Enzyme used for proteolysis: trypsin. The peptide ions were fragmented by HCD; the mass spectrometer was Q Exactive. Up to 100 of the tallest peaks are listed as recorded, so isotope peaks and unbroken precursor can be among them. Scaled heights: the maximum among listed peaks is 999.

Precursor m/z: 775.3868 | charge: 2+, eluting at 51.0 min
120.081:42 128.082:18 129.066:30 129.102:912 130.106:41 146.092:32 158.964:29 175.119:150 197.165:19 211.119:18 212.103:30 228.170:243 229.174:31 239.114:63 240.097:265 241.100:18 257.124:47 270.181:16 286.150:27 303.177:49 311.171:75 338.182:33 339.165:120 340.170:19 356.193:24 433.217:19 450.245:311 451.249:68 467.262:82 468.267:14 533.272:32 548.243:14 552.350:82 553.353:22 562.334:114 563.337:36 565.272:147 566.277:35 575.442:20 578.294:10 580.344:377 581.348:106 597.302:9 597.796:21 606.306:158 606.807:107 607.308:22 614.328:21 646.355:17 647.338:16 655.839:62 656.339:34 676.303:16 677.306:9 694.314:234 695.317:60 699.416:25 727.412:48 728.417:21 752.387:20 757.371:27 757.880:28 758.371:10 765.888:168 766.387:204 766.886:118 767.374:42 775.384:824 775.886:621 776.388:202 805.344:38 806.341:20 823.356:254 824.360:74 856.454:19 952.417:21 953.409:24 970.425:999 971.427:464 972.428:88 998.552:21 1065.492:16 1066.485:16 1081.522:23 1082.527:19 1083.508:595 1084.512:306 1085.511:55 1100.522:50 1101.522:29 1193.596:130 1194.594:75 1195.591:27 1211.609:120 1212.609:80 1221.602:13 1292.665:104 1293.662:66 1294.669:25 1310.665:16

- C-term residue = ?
  Residue: arginine (R).

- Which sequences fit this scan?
  (pyro)-QQVKIFEEDFQR (secure, 99%)

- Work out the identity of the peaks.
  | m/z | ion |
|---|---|
| 175.119 | y1 |
| 303.177 | y2 |
| 450.245 | y3 |
| 565.272 | y4 |
| 694.314 | y5 |
| 823.356 | y6 |
| 970.425 | y7 |
| 1083.508 | y8 |
| 1211.609 | y9 |
| 606.306 | y9(2+) |
| 1310.665 | y10 |
| 655.839 | y10(2+) |
| 240.097 | b2 |
| 339.165 | b3 |
| 467.262 | b4 |
| 580.344 | b5 |
| 727.412 | b6 |
| 856.454 | b7 |
| 1100.522 | b9 |
| 286.150 | y2-NH3 |
| 433.217 | y3-NH3 |
| 548.243 | y4-NH3 |
| 676.303 | y5-H2O |
| 805.344 | y6-H2O |
| 952.417 | y7-H2O |
| 1065.492 | y8-H2O |
| 1193.596 | y9-H2O |
| 597.302 | y9-H2O(2+) |
| 597.796 | y9-NH3(2+) |
| 1292.665 | y10-H2O |
| 562.334 | b5-H2O |
| 212.103 | a2 |
| 311.171 | a3 |
| 552.350 | a5 |
| 699.416 | a6 |
| 766.387 | parent-H2O(2+) |
| 775.384 | parent(2+) |
| 228.170 | internal VK |
| 120.081 | immonium F |
| 229.174 | internal VK 13C |
| 241.100 | b2 13C |
| 340.170 | b3 13C |
| 451.249 | y3 13C |
| 468.267 | b4 13C |
| 553.353 | a5 13C |
| 563.337 | b5-H2O 13C |
| 566.277 | y4 13C |
| 581.348 | b5 13C |
| 606.807 | y9(2+) 13C |
| 607.308 | y9(2+) 13C2 |
| 656.339 | y10(2+) 13C |
| 677.306 | y5-H2O 13C |
| 695.317 | y5 13C |
| 728.417 | b6 13C |
| 766.886 | parent-H2O(2+) 13C |
| 775.886 | parent(2+) 13C |
| 776.388 | parent(2+) 13C2 |
| 806.341 | y6-H2O 13C |
| 824.360 | y6 13C |
| 971.427 | y7 13C |
| 972.428 | y7 13C2 |
| 1084.512 | y8 13C |
| 1085.511 | y8 13C2 |
| 1101.522 | b9 13C |
| 1194.594 | y9-H2O 13C |
| 1195.591 | y9-H2O 13C2 |
| 1212.609 | y9 13C |
| 1293.662 | y10-H2O 13C |
| 1294.669 | y10-H2O 13C2 |